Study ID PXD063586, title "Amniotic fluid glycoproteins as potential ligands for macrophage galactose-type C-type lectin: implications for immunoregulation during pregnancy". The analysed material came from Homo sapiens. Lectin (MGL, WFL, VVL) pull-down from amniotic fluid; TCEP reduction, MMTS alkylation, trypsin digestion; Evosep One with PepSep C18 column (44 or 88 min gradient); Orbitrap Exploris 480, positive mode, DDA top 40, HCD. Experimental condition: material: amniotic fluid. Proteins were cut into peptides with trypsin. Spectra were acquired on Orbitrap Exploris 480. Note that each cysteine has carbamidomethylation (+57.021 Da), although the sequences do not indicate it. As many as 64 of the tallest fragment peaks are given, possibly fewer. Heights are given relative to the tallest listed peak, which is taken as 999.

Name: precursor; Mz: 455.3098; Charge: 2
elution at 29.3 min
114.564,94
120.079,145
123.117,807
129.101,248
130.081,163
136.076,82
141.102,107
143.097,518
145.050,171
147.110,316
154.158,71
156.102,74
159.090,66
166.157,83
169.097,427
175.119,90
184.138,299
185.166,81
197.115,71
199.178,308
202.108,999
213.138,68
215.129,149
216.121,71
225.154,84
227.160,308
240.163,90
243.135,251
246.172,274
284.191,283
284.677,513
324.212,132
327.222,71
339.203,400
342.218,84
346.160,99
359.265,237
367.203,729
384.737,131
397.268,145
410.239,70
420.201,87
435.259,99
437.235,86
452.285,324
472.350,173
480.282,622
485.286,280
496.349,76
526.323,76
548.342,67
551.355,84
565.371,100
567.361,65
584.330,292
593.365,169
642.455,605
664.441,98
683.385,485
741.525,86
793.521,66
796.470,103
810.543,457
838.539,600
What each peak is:
m/z 129.10: y1-H2O
m/z 141.10: a2
m/z 169.10: b2
m/z 359.27: y3
m/z 397.27: y8-NH3^2+
m/z 472.35: y4
m/z 551.36: b6
m/z 642.46: y6
m/z 664.44: b7
m/z 741.53: y7
m/z 793.52: y8-NH3
m/z 810.54: y8
Peptide: VS(-18.01)VGLLLVK
Confidence: 0.90
Modified residues: dehydration on S2
Theoretical neutral mass: 908.6059 Da
Intensity explained: 19%
Cleavages seen: 6 of 8
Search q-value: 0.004
Protein match: Pancreatic adenocarcinoma up-regulated factor (ZG16B, Q96DA0)
Location: 43-51
Taxon: Homo sapiens
Order not shown by the fragments: G4-L5, V8-K9